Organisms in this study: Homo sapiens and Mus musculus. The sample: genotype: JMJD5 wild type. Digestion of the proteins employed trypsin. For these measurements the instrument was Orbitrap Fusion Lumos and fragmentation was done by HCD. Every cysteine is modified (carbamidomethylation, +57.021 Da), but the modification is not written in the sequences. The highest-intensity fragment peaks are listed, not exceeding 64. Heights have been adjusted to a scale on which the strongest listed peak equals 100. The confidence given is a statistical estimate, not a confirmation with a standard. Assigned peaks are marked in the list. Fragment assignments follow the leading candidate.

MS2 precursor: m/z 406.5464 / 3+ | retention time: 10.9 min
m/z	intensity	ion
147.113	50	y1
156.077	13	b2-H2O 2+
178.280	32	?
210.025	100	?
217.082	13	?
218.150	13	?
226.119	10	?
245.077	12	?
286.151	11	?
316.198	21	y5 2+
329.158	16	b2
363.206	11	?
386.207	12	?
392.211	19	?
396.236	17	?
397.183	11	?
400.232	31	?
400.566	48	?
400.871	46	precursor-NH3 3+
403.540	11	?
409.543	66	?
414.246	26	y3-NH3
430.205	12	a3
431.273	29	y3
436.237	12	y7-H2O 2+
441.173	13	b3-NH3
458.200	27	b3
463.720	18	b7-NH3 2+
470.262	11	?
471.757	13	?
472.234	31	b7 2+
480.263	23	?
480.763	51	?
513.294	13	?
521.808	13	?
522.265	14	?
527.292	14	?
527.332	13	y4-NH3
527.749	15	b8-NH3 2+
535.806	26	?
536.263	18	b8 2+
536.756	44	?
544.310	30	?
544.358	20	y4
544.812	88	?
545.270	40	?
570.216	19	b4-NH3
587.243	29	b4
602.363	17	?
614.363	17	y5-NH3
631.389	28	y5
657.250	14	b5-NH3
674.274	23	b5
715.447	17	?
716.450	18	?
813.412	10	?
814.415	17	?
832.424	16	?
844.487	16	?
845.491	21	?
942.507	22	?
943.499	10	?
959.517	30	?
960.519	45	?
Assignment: (+43.01)-EREESLRQK
Probability: 50%
Precursor neutral mass: 1216.617 Da